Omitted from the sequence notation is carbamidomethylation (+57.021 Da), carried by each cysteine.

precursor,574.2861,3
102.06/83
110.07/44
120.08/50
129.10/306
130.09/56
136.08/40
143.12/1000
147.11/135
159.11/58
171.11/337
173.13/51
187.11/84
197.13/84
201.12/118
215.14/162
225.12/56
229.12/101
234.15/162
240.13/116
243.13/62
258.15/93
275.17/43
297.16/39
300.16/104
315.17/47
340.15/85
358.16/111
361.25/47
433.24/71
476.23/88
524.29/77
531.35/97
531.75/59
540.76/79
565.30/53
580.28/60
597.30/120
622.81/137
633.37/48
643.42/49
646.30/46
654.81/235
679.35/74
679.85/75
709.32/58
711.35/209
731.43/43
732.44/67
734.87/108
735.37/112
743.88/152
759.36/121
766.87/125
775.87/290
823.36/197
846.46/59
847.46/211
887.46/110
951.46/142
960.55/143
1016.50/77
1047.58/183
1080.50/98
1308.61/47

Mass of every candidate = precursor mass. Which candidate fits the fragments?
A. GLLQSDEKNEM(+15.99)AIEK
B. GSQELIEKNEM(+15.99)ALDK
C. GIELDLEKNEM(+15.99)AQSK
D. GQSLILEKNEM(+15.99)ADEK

C - GIELDLEKNEM(+15.99)AQSK. Per candidate, the matched b and y ions number 3 for A, 2 for B, 17 for C and 1 for D.

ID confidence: 99%
Identified fragments: {"102.06": "immonium E", "129.10": "y1-H2O", "130.09": "y1-NH3", "143.12": "a2", "147.11": "y1", "171.11": "b2", "201.12": "int(LD-CO)", "215.14": "int(IE-CO)", "225.12": "int(IE-H2O)", "229.12": "int(LD)", "234.15": "y2", "240.13": "int(EK-H2O)", "243.13": "int(IE)", "258.15": "int(EK)", "300.16": "b3", "340.15": "int(ELD-H2O)", "358.16": "int(ELD)", "433.24": "y4", "476.23": "y8++", "531.75": "y9-H2O++", "540.76": "y9++", "565.30": "y10-CH4SO++", "580.28": "y5", "597.30": "y10++", "622.81": "y11-CH4SO++", "646.30": "y11-NH3++", "654.81": "y11++", "679.35": "y12-CH4SO++", "679.85": "y12-CH4SO++ isotope", "709.32": "y6", "711.35": "y12++", "743.88": "y13-CH4SO++", "759.36": "y7-CH4SO", "766.87": "y13-H2O++", "775.87": "y13++", "823.36": "y7", "887.46": "y8-CH4SO", "951.46": "y8", "1016.50": "y9-CH4SO", "1080.50": "y9", "1308.61": "y11"}